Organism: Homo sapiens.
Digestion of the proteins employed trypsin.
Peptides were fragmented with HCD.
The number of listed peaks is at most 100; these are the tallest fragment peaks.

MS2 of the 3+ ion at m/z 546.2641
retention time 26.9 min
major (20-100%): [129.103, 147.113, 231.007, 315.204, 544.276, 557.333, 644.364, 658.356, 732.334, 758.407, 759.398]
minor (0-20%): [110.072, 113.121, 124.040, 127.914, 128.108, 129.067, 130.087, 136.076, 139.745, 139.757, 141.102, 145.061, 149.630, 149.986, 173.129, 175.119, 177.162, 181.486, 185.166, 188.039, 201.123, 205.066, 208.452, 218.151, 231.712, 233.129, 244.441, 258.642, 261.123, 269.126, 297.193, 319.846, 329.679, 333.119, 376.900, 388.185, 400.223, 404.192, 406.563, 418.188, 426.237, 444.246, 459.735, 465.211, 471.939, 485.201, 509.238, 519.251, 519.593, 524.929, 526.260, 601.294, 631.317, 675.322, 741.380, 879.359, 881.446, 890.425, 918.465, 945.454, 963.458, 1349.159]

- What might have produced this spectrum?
  SGKDGVMGM(+15.99)NSIEPAK (confidence 99%)

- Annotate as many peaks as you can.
  147.113 = y(1); 218.151 = y(2); 315.204 = y(3); 444.246 = y(4); 557.333 = y(5); 644.364 = y(6); 758.407 = y(7); 145.061 = b(2); 388.185 = b(4); 544.276 = b(6); 675.322 = b(7); 732.334 = b(8); 129.103 = y(1)-H2O; 130.087 = y(1)-NH3; 201.123 = y(2)-NH3; 297.193 = y(3)-H2O; 426.237 = y(4)-H2O; 741.380 = y(7)-NH3; 526.260 = b(6)-H2O; 524.929 = parent-CH4SO^3+; 205.066 = GM(+15.99) internal; 400.223 = KDGV internal